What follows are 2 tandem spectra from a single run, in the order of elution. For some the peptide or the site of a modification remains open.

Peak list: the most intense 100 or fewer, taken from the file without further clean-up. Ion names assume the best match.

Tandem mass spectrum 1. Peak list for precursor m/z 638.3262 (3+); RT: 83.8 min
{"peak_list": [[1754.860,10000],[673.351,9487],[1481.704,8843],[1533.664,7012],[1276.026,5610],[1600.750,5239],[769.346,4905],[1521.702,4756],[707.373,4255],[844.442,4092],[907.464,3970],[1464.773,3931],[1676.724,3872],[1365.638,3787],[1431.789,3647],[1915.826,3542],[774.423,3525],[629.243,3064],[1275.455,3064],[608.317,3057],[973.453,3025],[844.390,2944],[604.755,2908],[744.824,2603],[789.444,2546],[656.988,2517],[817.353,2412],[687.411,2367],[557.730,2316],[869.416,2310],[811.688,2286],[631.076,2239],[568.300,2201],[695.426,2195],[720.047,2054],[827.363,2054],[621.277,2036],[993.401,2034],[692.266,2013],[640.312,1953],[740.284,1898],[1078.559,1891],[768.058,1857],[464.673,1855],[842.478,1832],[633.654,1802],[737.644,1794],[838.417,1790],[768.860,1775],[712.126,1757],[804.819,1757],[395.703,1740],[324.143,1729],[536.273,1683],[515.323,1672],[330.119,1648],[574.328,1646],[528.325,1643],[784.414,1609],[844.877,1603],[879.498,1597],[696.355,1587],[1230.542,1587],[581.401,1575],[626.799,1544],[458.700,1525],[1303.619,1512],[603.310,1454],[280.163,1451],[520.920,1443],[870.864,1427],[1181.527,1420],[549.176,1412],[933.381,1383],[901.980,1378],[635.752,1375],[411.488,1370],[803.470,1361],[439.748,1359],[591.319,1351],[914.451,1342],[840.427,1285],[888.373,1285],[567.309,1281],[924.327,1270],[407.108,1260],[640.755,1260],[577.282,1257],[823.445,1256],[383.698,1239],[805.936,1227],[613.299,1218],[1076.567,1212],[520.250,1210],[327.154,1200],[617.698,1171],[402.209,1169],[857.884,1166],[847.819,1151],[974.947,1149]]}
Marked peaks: nothing assigned
Ranking: unassigned

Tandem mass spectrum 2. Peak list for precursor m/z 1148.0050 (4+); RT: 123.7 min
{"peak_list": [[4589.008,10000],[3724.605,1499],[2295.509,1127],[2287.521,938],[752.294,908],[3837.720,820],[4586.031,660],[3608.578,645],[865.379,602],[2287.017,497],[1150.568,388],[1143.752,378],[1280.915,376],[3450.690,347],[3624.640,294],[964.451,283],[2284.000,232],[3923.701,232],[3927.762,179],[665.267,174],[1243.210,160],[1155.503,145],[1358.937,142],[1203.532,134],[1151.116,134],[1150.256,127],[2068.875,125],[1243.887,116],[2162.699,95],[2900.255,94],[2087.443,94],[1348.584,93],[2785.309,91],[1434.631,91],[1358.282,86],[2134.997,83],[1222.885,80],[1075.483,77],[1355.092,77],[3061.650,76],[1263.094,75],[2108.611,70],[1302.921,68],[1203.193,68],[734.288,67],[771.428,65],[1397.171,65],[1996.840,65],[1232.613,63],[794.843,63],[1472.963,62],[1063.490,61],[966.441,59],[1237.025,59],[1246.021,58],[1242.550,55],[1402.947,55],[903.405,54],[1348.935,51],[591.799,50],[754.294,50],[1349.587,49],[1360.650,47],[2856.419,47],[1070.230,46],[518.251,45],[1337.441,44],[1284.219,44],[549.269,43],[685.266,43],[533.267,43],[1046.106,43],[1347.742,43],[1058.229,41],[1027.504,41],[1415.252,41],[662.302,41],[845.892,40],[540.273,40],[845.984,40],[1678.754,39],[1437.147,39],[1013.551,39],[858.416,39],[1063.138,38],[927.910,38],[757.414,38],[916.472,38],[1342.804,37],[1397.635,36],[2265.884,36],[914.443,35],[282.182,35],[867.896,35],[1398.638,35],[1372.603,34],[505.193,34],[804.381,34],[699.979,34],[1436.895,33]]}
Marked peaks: nothing assigned
Ranking: not identified

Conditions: Sample origin: Homo sapiens. Conditions of this sample: material: esophageal biopsy. The proteins were cleaved with trypsin. Instrument: timsTOF Pro 2.